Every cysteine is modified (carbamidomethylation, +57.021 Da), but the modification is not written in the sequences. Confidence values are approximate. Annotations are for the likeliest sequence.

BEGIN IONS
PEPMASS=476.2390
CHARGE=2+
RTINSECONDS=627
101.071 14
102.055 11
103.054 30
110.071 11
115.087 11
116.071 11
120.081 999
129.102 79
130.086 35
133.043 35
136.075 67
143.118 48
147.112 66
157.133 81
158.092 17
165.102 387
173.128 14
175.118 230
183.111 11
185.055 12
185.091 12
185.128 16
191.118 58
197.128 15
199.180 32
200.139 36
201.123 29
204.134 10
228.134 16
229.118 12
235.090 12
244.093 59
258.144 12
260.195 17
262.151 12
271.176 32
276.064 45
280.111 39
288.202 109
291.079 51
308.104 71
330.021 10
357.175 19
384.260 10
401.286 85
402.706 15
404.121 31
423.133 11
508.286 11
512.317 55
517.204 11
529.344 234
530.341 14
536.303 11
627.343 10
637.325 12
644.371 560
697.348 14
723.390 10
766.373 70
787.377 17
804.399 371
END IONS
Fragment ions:
- 175.118: y1
- 288.202: y2
- 401.286: y3
- 529.344: y4
- 644.371: y5
- 804.399: y6
- 402.706: y6 2+
- 308.104: b2
- 423.133: b3
- 158.092: y1-NH3
- 271.176: y2-NH3
- 384.260: y3-NH3
- 512.317: y4-NH3
- 627.343: y5-NH3
- 787.377: y6-NH3
- 280.111: a2
- 244.093: internal DQ
- 276.064: internal CD
- 357.175: internal DQI
- 404.121: internal CDQ
- 517.204: internal CDQI
- 101.071: immonium Q
- 120.081: immonium F
- 133.043: immonium C(cam)
Interpretation: FCDQILR (confidence 99%)
PTMs: only the fixed ones; Elemental formula: C41H66N12O12S; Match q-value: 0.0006; From protein: Cullin-5 (culE, Q54XF7); Position in protein: 390-396; Protein's organism: Dictyostelium discoideum; Observed mass: 950.463 Da; Residues the ladder does not order: none

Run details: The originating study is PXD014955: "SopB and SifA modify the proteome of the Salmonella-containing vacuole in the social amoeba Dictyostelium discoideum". Species in the dataset: Dictyostelium discoideum and Salmonella enterica subsp. enterica serovar Typhimurium str. 14028S. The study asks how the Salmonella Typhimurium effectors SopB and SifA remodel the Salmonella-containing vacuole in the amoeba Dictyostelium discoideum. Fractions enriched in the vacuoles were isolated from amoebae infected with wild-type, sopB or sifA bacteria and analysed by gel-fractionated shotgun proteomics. Sample conditions: fraction: gel slice 4. Proteolysis: trypsin. Mass spectrometer Q Exactive, fragmentation HCD.